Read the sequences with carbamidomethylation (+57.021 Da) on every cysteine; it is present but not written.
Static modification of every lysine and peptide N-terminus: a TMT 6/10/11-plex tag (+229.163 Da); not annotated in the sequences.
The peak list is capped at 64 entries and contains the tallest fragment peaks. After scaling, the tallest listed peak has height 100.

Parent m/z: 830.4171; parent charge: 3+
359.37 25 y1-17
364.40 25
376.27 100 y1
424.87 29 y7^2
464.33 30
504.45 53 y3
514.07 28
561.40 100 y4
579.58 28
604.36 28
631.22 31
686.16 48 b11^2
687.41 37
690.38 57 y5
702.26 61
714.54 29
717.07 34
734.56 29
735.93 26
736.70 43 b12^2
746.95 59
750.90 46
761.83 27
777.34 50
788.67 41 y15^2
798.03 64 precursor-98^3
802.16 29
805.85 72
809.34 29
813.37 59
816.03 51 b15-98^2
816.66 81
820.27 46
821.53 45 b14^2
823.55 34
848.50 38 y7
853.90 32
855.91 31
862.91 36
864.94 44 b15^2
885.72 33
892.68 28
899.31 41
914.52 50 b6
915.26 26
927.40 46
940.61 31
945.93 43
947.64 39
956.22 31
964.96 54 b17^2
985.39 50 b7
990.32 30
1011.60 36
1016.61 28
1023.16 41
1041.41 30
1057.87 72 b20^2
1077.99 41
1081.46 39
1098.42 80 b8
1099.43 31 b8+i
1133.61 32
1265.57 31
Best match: GS[Phospho]MESLALSNATGLSAEGGAK
Conf.: toss-up, 60%
Alternatives: GSMES[Phospho]LALSNATGLSAEGGAK (toss-up, 40%)
Species: Mus musculus

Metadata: The sample was prepared from Mus musculus. Striatum lysed in RIPA, acetone precipitated, reduced/alkylated, trypsin digested, TMT labelled and pooled; phosphopeptides enriched with Fe-NTA; nanoLC on PepMap C18 (240 min gradient), Orbitrap Fusion SPS-MS3. The sample: material: striatum; treatment: L-DOPA; extract: phosphopeptide enrichment (Fe-NTA). Proteolysis: trypsin. Mass spectrometer Orbitrap Fusion, fragmentation CID. Fragments were measured at unit resolution, so match them within 0.5 m/z.